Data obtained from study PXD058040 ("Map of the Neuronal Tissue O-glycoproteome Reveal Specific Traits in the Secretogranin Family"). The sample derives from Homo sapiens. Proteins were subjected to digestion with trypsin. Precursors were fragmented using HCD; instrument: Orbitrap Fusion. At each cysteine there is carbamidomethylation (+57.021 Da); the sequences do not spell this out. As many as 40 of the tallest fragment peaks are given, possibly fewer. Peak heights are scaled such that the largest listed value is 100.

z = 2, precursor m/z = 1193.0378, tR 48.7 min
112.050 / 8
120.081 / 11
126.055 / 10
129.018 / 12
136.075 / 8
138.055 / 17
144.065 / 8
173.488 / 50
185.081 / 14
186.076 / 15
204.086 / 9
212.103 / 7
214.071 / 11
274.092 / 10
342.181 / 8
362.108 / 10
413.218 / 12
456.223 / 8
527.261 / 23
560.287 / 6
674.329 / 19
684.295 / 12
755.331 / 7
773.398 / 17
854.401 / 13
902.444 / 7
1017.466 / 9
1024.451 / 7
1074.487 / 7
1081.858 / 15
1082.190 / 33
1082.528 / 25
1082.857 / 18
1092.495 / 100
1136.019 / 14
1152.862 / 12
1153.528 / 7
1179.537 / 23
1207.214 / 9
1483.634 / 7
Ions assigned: y10 1092.495, y13 1483.634, y20²⁺ 1136.019, b3 212.103, b5 456.223, b6 527.261, b7 674.329, b8 773.398, b9 902.444, b19²⁺ 1024.451, y10-H2O 1074.487, int(PPF) 342.181, int(PPFA) 413.218, int(PPFAF) 560.287, int(PRDAED) 684.295, F immonium 120.081, Y immonium 136.075
Likeliest peptide: GGPPFAFVEFEDPRDAEDAVYG (very likely, 90%)
Modifications: none
Chemical formula: C109H149N25O36
Calculated mass: 2384.0597 Da
Mass error: +0.6 ppm
Backbone bonds with an ion: 9 of 21
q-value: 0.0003
Order not fixed by the main ion series: P4-F5, F10-D12, P13-A19, V20-G22